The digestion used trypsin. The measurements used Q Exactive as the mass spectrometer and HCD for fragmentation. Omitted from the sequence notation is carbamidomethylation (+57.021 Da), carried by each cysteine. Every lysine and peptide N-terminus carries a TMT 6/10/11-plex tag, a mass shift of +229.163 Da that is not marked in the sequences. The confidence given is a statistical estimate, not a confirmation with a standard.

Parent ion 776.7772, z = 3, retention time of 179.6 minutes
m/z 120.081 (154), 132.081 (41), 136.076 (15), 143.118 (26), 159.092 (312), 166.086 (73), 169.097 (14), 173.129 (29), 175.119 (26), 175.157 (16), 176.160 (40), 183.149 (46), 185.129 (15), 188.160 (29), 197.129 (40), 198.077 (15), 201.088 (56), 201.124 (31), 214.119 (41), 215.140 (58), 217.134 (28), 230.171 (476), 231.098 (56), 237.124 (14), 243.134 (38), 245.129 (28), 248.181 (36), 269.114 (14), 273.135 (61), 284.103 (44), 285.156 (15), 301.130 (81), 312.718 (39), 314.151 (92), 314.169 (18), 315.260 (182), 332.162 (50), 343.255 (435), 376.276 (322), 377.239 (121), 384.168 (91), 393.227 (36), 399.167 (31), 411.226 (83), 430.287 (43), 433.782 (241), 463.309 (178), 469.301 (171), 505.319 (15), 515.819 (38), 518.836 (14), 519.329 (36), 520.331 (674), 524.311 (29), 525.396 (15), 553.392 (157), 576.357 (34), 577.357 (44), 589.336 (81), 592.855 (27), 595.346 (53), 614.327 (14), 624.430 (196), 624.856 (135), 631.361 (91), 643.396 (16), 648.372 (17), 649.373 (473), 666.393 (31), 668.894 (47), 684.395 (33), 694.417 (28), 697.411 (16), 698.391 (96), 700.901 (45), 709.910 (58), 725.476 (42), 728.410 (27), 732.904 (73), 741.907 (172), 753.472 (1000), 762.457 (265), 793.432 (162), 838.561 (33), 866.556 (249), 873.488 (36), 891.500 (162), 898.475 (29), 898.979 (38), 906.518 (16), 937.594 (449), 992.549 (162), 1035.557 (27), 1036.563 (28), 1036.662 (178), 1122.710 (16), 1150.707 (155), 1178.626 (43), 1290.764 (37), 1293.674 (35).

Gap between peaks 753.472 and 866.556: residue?
A difference of 113.084 is observed; it matches leucine or isoleucine (L/I), residue mass 113.084.

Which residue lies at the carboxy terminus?
K, that is, lysine.

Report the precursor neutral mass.
The neutral mass is 2327.310 Da, from (m/z − 1.00728) × 3.

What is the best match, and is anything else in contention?
IPIAEIAVNWTEIEGSK - 99%

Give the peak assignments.
376.276 y1 +K | 463.309 y2 +S | 520.331 y3 +G | 649.373 y4 +E | 762.457 y5 +I | 891.500 y6 +E | 992.549 y7 +T | 1178.626 y8 +W | 343.255 b1 +I | 553.392 b3 +PI | 624.430 b4 +A | 753.472 b5 +E | 866.556 b6 +I | 937.594 b7 +A | 1036.662 b8 +V | 1150.707 b9 +N | 631.361 y4-18 | 873.488 y6-18 | 315.260 a1 | 525.396 a3 | 725.476 a5 | 838.561 a6 | 1122.710 a9 | 185.129 internal IA | 201.088 internal AE | 214.119 internal VN | 215.140 internal EI-28 | 231.098 internal TE | 243.134 internal EI | 273.135 internal NW-28 | 285.156 internal AVN | 301.130 internal NW | 314.169 internal IAE | 411.226 internal PIAE | 524.311 internal PIAEI | 595.346 internal PIAEIA | 159.092 Imm-W | 230.171 cleaved tag

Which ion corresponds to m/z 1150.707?
The signal at m/z 1150.707 corresponds to b9, namely the first 9 residues (IPIAEIAVN), charge 1+.

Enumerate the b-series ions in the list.
b1, b3, b4, b5, b6, b7, b8 and b9.

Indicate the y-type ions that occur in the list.
y1, y2, y3, y4, y5, y6, y7 and y8.